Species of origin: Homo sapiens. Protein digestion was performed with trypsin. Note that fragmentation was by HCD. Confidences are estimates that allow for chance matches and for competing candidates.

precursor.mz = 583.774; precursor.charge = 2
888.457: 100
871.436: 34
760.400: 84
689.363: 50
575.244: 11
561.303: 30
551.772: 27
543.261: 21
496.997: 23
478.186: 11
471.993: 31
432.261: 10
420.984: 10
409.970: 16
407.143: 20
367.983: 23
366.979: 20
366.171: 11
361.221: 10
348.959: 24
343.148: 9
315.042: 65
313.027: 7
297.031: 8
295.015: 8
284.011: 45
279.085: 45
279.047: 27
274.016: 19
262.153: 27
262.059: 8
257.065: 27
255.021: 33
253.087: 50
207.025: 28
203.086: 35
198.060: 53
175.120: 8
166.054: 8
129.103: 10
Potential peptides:
1) MM(ox)QAQEAVSR [0.75]
2) M(ox)MQAQEAVSR [0.25]
The peaks do not settle the modification site.
Neutral mass: 1165.533 Da
Ions assigned (top candidate): 175.120 y1, 262.153 y2, 279.085 b2, 343.148 b3-CH4SO, 361.221 y3, 407.143 b3, 432.261 y4, 478.186 b4, 551.772 precursor-CH4SO^2+, 561.303 y5, 689.363 y6, 760.400 y7, 871.436 y8-NH3, 888.457 y8